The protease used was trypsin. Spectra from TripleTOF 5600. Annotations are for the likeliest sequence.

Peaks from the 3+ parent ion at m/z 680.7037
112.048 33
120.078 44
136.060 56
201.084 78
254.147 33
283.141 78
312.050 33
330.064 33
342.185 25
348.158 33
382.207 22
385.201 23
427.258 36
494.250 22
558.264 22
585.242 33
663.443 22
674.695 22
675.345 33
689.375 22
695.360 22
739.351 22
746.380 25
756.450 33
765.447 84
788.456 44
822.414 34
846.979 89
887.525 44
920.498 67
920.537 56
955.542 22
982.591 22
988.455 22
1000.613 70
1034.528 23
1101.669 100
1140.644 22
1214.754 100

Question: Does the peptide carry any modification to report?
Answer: No modifications to list.

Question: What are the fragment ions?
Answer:
ion	m/z
y6	689.38
y7	788.46
y8	887.53
y9	1000.61
y10	1101.67
y11	1214.75
y14^2	765.45
y15^2	846.98
y16^2	920.50
b2	201.08
b3	348.16
y9-18	982.59
y14-18^2	756.45
prec-18^3	674.70
IVVD internal	427.26
imm(F)	120.08

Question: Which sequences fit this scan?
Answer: AEFYSEVLTIVVDGKEIK
Chance of being right: 0.99
Not ruled out: none found